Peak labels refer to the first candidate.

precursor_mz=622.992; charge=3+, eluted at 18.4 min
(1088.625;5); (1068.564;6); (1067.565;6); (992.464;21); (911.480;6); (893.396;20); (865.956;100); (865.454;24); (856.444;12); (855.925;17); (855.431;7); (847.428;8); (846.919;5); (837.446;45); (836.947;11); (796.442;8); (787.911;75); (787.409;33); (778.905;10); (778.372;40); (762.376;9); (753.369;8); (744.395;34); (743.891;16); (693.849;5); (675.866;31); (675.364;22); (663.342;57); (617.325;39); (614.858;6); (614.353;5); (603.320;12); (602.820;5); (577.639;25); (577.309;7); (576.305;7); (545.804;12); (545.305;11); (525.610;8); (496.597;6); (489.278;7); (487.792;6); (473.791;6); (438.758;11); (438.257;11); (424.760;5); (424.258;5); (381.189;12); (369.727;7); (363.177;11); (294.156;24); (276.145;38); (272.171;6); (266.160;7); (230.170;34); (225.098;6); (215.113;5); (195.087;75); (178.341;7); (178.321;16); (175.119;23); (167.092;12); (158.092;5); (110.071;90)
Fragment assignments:
  175.119 y_1
  489.278 y_5
  576.305 y_6
  663.342 y_7
  778.372 y_8
  893.396 y_9
  992.464 y_10
  675.364 y_11^2
  743.891 y_12^2
  787.409 y_13^2
  836.947 y_14^2
  865.454 y_15^2
  577.309 y_15^3
  195.087 b_2
  294.156 b_3
  381.189 b_4
  438.257 b_6^2
  487.792 b_7^2
  545.305 b_8^2
  602.820 b_9^2
  846.919 b_15^2
  158.092 y_1-NH3
  215.113 y_2-NH3
  778.905 y_13-NH3^2
  856.444 y_15-H2O^2
  276.145 b_3-H2O
  363.177 b_4-H2O
  753.369 b_13-NH3^2
  167.092 a_2
  266.160 a_3
  617.325 prec-NH3^3
  225.098 int(SH)
  110.071 imm(H)
  230.170 cleaved tag
  438.758 b_6^2 isotope
  545.804 b_8^2 isotope
  675.866 y_11^2 isotope
  847.428 b_15^2 isotope
Matches:
  HGVSHK[+229.1629]VDDSSGSIGR | 99%
Modified residues: a TMT 6/10/11-plex tag on K6
Cleavages seen: 12 of 15
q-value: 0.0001
Source protein: Glycine--tRNA ligase (GARS1, P41250)
Protein positions: 641-656
Species: Homo sapiens
Precursor neutral mass: 1865.954 Da

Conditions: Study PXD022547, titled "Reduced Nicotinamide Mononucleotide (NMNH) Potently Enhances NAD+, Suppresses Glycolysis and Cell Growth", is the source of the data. The sample material stems from Homo sapiens. enzyme=trypsin. The spectra come from Orbitrap Fusion Lumos, and fragmentation was by HCD.